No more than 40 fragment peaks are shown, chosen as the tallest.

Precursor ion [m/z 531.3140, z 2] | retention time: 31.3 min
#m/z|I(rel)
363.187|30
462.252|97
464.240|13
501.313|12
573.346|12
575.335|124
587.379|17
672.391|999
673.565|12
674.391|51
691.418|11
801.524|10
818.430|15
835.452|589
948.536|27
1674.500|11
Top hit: LIYPIVMGR
Conf.: secure
Could also be: -
Elemental formula: C50H84N12O11S; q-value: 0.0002; Residues the ladder does not order: M7-R9
Matched peaks:
363.187	y3+
462.252	y4+
575.335	y5+
672.391	y6+
818.430	y7-NH3+
835.452	y7+
948.536	y8+

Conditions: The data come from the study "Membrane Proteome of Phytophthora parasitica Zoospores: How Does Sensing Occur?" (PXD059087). In terms of species, the sample is from Phytophthora nicotianae. Conditions of this sample: material: zoospore flagella membrane fraction; time: zoospore stage; medium: V8 liquid medium, then 2% water agar for 7 days, zoospores released in water; extract: membrane-enriched (Mem-PER), SDS-PAGE gel band in-gel tryptic digest. Digestion of the proteins employed trypsin. Source instrument: timsTOF Pro.